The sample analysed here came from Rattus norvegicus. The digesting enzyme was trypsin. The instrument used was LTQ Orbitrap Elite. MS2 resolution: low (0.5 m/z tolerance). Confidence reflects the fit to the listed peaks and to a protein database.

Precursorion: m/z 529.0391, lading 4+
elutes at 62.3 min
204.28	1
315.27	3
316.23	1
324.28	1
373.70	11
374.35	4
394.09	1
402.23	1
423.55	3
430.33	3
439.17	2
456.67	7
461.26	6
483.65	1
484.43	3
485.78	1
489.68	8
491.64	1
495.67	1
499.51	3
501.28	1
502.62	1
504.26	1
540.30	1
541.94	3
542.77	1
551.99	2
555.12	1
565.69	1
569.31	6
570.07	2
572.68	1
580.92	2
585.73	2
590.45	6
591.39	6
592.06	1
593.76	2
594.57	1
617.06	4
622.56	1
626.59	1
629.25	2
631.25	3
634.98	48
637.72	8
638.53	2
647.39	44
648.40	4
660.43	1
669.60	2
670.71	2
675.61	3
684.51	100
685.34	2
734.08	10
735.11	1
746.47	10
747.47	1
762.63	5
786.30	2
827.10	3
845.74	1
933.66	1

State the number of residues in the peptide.
20 residues.

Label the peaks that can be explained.
315.27: b(3); 373.70: y(8)++; 374.35: y(4); 461.26: y(5); 569.31: b(10)++; 590.45: y(6); 634.98: b(11)++; 647.39: y(7) or b(6); 675.61: b(12)-H2O++; 684.51: b(12)++; 734.08: y(14)++ or b(13)++; 746.47: y(8); 747.47: y(8) isotope; 762.63: b(14)++

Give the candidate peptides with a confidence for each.
SVKKGFEFTLMVVGESGLGK 99%

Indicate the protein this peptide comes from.
Septin-2 (Septin2, Q91Y81), residues 31 to 50 (shared; other genes: 1).

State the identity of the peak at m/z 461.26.
The peak at m/z 461.26 is y(5): the last 5 residues (SGLGK), charge 1+.